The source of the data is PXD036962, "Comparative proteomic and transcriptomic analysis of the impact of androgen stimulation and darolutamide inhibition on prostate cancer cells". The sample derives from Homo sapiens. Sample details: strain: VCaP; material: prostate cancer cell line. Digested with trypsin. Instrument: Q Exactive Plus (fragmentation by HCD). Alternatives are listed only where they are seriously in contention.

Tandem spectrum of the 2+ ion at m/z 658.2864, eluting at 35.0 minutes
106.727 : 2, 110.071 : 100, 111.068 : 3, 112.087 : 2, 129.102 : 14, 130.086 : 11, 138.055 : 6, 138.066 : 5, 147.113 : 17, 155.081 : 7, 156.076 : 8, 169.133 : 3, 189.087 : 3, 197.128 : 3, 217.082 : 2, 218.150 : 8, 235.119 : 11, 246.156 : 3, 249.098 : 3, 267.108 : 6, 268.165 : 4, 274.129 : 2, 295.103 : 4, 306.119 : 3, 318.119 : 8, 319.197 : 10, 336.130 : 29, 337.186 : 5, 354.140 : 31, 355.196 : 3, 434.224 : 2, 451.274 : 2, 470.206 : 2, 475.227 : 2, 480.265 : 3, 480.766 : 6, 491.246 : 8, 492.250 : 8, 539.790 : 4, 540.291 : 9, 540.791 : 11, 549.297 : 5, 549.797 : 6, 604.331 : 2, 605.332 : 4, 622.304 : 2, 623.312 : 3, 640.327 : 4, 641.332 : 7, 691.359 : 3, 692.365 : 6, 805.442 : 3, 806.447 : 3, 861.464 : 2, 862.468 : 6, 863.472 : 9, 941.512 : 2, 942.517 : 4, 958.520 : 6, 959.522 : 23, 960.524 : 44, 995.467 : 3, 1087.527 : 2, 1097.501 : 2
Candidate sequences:
  AM(ox)EGEVNVC(cam)YK (0.90)
Modifications: oxidation on M2 and carbamidomethylation on C9; Cleavages seen: 3 of 10; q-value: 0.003; Source protein: THO complex subunit 5 (THOC5, Q13769); Organism: Homo sapiens; Measured neutral mass: 1314.558 Da; Order not shown by the fragments: A1-M2, E3-V8, C9-Y10
Interpreted peaks:
- 129.102: y1-H2O
- 130.086: y1-NH3
- 147.113: y1
- 155.081: b2-CH4SO
- 470.206: y3
- 1097.501: y9